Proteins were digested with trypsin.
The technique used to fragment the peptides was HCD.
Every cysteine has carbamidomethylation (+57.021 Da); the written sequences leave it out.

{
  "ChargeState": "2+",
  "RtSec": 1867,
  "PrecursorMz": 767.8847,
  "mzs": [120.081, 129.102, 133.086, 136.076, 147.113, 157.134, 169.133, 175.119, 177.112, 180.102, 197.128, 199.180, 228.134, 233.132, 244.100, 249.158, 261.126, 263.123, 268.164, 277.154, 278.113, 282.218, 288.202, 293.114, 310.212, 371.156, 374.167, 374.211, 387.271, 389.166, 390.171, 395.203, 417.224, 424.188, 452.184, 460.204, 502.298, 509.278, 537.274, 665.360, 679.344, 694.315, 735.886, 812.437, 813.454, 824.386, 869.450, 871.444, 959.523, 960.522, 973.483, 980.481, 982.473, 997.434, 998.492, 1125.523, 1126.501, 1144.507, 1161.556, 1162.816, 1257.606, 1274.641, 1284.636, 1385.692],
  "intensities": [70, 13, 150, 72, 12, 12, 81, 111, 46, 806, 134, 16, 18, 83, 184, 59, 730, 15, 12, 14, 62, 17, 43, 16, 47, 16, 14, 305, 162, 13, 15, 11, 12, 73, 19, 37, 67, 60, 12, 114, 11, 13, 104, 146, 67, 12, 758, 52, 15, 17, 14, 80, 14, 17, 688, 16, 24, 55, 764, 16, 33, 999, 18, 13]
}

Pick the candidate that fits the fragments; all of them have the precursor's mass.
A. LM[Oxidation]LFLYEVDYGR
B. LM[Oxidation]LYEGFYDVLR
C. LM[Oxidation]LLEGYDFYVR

Option B: LM[Oxidation]LYEGFYDVLR. Count the b and y ions that match: 6 for A, 13 for B and 5 for C.

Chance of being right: 99%
Ions assigned: y1 at 175.119, y2 at 288.202, y3 at 387.271, y4 at 502.298, y5 at 665.360, y6 at 812.437, y7 at 869.450, y8 at 998.492, y9 at 1161.556, y10 at 1274.641, b2 at 261.126, b3 at 374.211, b4 at 537.274, y8-H2O at 980.481, y10-NH3 at 1257.606, b2-CH4SO at 197.128, b3-CH4SO at 310.212, a2 at 233.132, a4 at 509.278, p-CH4SO 2+ at 735.886, LY-CO internal at 249.158, LY internal at 277.154, YE internal at 293.114, M[Oxidation]LY internal at 424.188, imm(F) at 120.081, imm(Y) at 136.076